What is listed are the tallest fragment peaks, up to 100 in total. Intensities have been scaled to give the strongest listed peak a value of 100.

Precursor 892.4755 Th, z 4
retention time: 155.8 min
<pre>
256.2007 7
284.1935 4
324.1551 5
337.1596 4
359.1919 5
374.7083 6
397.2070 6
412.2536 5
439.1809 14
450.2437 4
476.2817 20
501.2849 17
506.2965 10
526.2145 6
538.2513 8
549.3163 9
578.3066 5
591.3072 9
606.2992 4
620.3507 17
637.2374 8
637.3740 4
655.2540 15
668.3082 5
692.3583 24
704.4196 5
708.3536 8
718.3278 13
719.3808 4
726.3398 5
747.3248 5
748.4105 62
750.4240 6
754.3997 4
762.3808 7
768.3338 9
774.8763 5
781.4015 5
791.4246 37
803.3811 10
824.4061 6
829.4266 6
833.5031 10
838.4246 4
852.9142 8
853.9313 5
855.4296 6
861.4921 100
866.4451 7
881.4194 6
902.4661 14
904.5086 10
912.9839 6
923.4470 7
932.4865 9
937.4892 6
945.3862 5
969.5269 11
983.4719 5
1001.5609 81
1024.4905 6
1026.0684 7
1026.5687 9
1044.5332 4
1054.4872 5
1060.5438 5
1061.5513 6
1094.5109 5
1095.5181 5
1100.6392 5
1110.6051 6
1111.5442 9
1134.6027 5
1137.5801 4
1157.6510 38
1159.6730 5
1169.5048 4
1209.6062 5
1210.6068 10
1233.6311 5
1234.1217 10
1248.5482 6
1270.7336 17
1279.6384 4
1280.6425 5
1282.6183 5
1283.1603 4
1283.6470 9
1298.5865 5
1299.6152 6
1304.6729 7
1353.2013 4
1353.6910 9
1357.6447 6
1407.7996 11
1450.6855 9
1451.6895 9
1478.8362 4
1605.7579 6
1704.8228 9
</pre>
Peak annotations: y4 = 476.2817; y5 = 591.3072; y6 = 692.3583; y7 = 791.4246; y8 = 904.5086; y9 = 1001.5609; y9²⁺ = 501.2849; y10 = 1100.6392; y11 = 1157.6510; y12 = 1270.7336; y13 = 1407.7996; y14 = 1478.8362; y17²⁺ = 912.9839; y18²⁺ = 969.5269; y19²⁺ = 1026.0684; y24²⁺ = 1304.6729; b22²⁺ = 1234.1217; b23²⁺ = 1283.6470; internal QHA = 337.1596; internal IQHA = 450.2437; y19²⁺ iso1 = 1026.5687
Possible sequences:
* (ac)-LIQHAQIP(ox)PEDSEIITNMAHLGVPIVTDSTLR (confidence 20%)
* (ac)-LIQHAQIPP(ox)EDSEIITNMAHLGVPIVTDSTLR (confidence 10%)
* (ac)-LIQH(ox)AQIPPEDSEIITNMAHLGVPIVTDSTLR (confidence 5%)

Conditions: Source organism: Mus musculus. Sample details: genotype: wild type. Protease for the digest: trypsin. Instrument = Q Exactive Plus; fragmentation = HCD.